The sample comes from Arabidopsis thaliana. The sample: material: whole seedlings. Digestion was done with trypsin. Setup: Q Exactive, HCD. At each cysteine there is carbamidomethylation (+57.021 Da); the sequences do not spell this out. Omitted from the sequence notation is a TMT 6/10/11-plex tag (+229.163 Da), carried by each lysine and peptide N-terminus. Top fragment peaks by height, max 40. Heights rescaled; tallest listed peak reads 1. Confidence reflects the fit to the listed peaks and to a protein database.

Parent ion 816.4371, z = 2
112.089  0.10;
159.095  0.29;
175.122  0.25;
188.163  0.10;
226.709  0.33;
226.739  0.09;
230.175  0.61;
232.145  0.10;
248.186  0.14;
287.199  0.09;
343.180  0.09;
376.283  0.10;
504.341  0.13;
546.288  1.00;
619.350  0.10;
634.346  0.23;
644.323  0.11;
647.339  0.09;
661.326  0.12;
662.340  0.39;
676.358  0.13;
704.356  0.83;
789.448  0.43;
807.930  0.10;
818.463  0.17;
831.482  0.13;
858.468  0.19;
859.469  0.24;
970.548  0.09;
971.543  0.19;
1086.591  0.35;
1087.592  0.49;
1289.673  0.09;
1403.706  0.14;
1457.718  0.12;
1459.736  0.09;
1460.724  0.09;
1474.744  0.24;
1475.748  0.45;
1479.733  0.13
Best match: GGSSGSPVIDWQGR, confident, 99%
Modifications: only the fixed ones
Elemental formula: C67[13C]4H111N20[15N]O23
Theoretical neutral mass: 1630.8266 Da
Precursor mass error: +20.2 ppm
Explained intensity: 48%
Cleavages seen: 7 of 13
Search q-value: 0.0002
Peak assignments:
112.089  0.10 [Imm-R-NH3];
159.095  0.29 [Imm-W];
175.122  0.25 [y1];
188.163  0.10 [n/a];
226.709  0.33 [n/a];
226.739  0.09 [n/a];
230.175  0.61 [whole tag];
232.145  0.10 [y2];
248.186  0.14 [n/a];
287.199  0.09 [b1];
343.180  0.09 [y3-NH3];
376.283  0.10 [n/a];
504.341  0.13 [n/a];
546.288  1.00 [y4];
619.350  0.10 [n/a];
634.346  0.23 [a6];
644.323  0.11 [b6-H2O];
647.339  0.09 [n/a];
661.326  0.12 [y5];
662.340  0.39 [b6];
676.358  0.13 [n/a];
704.356  0.83 [n/a];
789.448  0.43 [n/a];
807.930  0.10 [p-NH3²⁺];
818.463  0.17 [n/a];
831.482  0.13 [n/a];
858.468  0.19 [b8];
859.469  0.24 [n/a];
970.548  0.09 [y8];
971.543  0.19 [b9];
1086.591  0.35 [b10];
1087.592  0.49 [n/a];
1289.673  0.09 [n/a];
1403.706  0.14 [n/a];
1457.718  0.12 [b13];
1459.736  0.09 [n/a];
1460.724  0.09 [n/a];
1474.744  0.24 [n/a];
1475.748  0.45 [n/a];
1479.733  0.13 [n/a]